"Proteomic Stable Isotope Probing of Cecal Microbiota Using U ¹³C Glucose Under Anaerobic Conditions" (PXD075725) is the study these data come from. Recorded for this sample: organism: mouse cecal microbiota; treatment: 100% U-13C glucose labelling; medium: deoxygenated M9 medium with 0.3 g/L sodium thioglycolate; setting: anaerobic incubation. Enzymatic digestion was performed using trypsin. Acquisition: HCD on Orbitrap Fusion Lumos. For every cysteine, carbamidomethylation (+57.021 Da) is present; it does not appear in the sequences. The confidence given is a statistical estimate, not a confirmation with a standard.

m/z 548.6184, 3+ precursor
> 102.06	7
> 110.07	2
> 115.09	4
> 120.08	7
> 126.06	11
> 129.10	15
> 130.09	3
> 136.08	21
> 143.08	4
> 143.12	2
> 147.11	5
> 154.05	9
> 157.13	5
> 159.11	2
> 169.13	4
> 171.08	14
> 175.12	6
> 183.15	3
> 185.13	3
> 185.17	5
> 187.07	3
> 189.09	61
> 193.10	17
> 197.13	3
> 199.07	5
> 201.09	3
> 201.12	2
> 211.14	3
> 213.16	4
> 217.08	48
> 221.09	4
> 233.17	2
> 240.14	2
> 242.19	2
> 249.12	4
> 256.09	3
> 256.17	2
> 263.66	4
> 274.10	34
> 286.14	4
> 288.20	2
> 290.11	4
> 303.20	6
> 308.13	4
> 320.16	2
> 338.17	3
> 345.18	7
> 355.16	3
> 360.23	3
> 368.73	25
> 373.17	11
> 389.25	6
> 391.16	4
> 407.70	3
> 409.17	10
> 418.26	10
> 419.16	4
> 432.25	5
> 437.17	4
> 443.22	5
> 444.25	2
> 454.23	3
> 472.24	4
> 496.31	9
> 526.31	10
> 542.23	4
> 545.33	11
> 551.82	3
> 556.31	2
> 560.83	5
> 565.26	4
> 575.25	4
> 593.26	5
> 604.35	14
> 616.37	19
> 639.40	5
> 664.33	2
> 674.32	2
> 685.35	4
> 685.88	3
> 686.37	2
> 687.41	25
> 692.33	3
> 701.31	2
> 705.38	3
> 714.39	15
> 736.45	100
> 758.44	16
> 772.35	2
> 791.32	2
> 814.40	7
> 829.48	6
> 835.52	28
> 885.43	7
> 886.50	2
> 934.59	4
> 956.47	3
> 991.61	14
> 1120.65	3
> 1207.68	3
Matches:
1) SEGYSEGVVPLHTLR (0.99)
Mods: none
Molecular formula: C72H114N20O24
Monoisotopic mass: 1642.8315 Da
Explained intensity: 65%
Cleavages seen: 13 of 14
Precursor neutral mass: 1642.833 Da
Stretches of unproven order: S1-E2
Peak annotations: Imm-E = 102.06, Imm-H = 110.07, Imm-Y = 136.08, VP-28 internal = 169.13, y1 = 175.12, PL-28 internal = 183.15, EG internal = 187.07, a2 = 189.09, GY-28 internal = 193.10, VP internal = 197.13, b2-18 = 199.07, PL internal = 211.14, b2 = 217.08, GY internal = 221.09, b3-18 = 256.09, GVV internal = 256.17, y4^2 = 263.66, b3 = 274.10, EGV internal = 286.14, y2 = 288.20, GYS-18 internal = 290.11, GYS internal = 308.13, y6^2 = 368.73, SEGV internal = 373.17, y3 = 389.25, a4 = 409.17, y7^2 = 418.26, b4-18 = 419.16, b4 = 437.17, y9^2 = 496.31, y4 = 526.31, y10-18^2 = 551.82, y10^2 = 560.83, y11^2 = 604.35, y5 = 639.40, y12^2 = 685.88, y13-18^2 = 705.38, y13^2 = 714.39, y6 = 736.45, b8-18 = 791.32, y7 = 835.52, y8 = 934.59, y9 = 991.61, y10 = 1120.65, y11 = 1207.68
Another precursor seems to contribute: IKQDAEEAAAALEGVK (3+, m/z 548.29): y1 = 147.11, b2 = 242.19, y3 = 303.20, y4 = 432.25, y5 = 545.33, b5 = 556.31, y6 = 616.37, b6 = 685.35, y7 = 687.41, y8 = 758.44, b7 = 814.40, y9 = 829.48, b8 = 885.43, b9 = 956.47